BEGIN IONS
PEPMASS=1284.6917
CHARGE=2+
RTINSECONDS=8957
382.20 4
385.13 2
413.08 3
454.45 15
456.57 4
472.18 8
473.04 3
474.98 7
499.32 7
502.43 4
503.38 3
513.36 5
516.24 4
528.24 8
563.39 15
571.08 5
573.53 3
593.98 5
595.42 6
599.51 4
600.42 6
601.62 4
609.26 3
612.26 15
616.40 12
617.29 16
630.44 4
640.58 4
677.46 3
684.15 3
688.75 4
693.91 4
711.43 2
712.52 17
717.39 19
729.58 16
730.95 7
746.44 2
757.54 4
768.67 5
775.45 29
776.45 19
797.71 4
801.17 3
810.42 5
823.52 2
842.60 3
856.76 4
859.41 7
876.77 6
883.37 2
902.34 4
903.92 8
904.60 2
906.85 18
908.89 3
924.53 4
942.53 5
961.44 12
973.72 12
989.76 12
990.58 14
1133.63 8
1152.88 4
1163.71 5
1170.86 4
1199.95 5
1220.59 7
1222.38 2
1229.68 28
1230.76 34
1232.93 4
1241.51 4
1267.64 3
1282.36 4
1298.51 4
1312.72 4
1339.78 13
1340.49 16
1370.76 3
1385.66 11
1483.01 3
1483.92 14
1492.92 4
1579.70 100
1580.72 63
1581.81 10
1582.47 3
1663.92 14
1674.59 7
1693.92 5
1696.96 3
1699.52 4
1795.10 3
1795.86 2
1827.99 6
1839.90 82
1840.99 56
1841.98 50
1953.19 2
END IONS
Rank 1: VSANMILPYPPGVPLLMPGEMLTK
Posterior probability: 0.90
Runners-up: none close
Formula: C118H194N26O31S3
Calculated monoisotopic mass: 2567.3565 Da
Explained intensity: 45%
Neutral mass: 2567.369 Da
Residues whose order the peaks leave open: V1-I6, P8-Y9, G12-V13, P14-M17, P18-K24
Peak annotations: b6-NH3 (599.51) | b6 (616.40) | b7-H2O (711.43) | b7-NH3 (712.52) | b7 (729.58) | y7-H2O (757.54) | y7 (775.45) | a9 (961.44) | b9 (989.76) | y11 (1229.68) | b13 (1339.78) | y13 (1385.66) | y14 (1483.01) | y15 (1579.70) | y15 13C (1580.72) | y17 (1839.90) | y17 13C (1840.99) | y18 (1953.19)

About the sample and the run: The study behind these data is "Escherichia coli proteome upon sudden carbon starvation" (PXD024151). The sample is from Escherichia coli. The enzyme used for digestion was trypsin. The instrument was LTQ Orbitrap Elite, and the fragmentation method was CID. Low-resolution MS/MS; allow 0.5 m/z on fragment masses.